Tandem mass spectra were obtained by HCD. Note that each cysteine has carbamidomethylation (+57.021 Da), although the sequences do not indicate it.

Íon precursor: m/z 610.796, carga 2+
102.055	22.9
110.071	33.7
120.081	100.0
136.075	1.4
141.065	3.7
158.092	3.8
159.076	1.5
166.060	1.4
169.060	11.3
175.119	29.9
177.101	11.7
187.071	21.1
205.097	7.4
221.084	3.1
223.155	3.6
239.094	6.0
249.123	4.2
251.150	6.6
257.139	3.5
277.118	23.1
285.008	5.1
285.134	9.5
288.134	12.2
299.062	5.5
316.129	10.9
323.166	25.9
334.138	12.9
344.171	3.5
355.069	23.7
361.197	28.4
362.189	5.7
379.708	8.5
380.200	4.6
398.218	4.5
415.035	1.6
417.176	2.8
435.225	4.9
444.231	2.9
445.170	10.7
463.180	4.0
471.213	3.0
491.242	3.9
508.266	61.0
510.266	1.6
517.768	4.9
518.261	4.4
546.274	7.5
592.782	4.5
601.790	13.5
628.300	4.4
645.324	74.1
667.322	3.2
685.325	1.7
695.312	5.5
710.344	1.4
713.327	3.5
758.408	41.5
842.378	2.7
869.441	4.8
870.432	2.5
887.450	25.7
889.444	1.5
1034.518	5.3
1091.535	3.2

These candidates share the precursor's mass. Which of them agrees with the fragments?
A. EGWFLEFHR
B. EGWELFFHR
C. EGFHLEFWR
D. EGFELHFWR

Choose D, EGFELHFWR. Matched b and y ions per candidate: 6 for A, 6 for B, 12 for C and 17 for D.

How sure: 0.99
Peak annotations: 102.055: a1 | 110.071: immonium H | 120.081: immonium F | 158.092: y1-NH3 | 159.076: a2 | 169.060: b2-H2O | 175.119: y1 | 177.101: int(GF-CO) | 187.071: b2 | 205.097: int(GF) | 223.155: int(LH-CO) | 249.123: int(FE-CO) | 251.150: int(LH) | 257.139: int(HF-CO) | 277.118: int(FE) | 285.134: int(HF) | 316.129: b3-H2O | 323.166: y4 2+ | 334.138: b3 | 344.171: y2-NH3 | 361.197: y2 | 379.708: y5 2+ | 398.218: int(LHF) | 435.225: y6-H2O 2+ | 444.231: y6 2+ | 445.170: b4-H2O | 463.180: b4 | 471.213: int(HFW) | 491.242: y3-NH3 | 508.266: y3 | 517.768: y7 2+ | 546.274: y8 2+ | 601.790: precursor-H2O 2+ | 628.300: y4-NH3 | 645.324: y4 | 685.325: a6 | 695.312: b6-H2O | 713.327: b6 | 758.408: y5 | 842.378: b7-H2O | 869.441: y6-H2O | 870.432: y6-NH3 | 887.450: y6 | 1034.518: y7 | 1091.535: y8